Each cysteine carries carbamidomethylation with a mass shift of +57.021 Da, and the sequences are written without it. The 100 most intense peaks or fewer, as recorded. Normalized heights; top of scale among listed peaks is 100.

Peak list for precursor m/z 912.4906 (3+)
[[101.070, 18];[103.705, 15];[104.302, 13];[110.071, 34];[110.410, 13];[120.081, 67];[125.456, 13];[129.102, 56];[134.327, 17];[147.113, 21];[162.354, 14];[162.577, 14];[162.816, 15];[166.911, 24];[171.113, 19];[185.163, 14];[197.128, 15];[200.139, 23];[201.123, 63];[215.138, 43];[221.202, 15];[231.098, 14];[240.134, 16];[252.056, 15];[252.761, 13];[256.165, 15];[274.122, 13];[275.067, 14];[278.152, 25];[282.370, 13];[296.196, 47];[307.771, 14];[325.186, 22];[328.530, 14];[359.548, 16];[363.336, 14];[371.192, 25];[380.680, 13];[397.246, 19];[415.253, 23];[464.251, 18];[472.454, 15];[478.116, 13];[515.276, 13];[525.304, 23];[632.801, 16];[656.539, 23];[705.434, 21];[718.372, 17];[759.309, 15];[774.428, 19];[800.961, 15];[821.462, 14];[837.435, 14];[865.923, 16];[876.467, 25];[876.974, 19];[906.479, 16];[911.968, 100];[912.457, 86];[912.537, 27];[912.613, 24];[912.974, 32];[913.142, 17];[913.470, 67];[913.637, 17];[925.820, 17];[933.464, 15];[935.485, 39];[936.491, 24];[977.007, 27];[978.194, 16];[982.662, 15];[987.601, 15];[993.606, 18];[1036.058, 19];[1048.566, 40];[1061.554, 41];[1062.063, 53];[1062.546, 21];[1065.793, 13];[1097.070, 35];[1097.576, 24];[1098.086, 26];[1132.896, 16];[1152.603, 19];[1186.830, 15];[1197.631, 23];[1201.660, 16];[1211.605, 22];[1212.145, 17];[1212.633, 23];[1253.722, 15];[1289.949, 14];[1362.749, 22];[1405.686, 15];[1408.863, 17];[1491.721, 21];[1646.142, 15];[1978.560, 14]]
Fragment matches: 101.070 (imm. Q), 120.081 (imm. F), 129.102 (y1-H2O), 147.113 (y1), 201.123 (b2), 278.152 (y2), 296.196 (b3-H2O), 371.192 (AGLE internal), 397.246 (b4-H2O), 415.253 (b4), 464.251 (y4), 525.304 (b5-H2O), 705.434 (y6), 876.467 (y15²⁺), 876.974 (y15²⁺ isotope), 906.479 (prec-H2O³⁺), 935.485 (y8), 936.491 (y8 isotope), 1048.566 (y9), 1061.554 (y19²⁺), 1062.063 (y19²⁺ isotope), 1097.070 (y20²⁺), 1097.576 (y20²⁺ isotope), 1098.086 (y20²⁺ 2nd isotope)
Peptide call: ISLTQAGLEALFESNLLDDLKSVMK
ID confidence: 99%
Modified residues: none | Precursor mass error: +1.3 ppm | Protein's organism: Homo sapiens | Order not shown by the fragments: I1-S2, L3-T4, G7-A10, L11-L16, L20-K21, S22-V23

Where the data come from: The sample was taken from Homo sapiens. Sample details: clinical group: histologically normal; time: fetal; material: ovary; extract: basic reversed-phase peptide fractionation; method: basic reversed-phase fractionation, LTQ Orbitrap Velos; fraction: 07. The enzyme used for digestion was trypsin. Precursor fragmentation: HCD.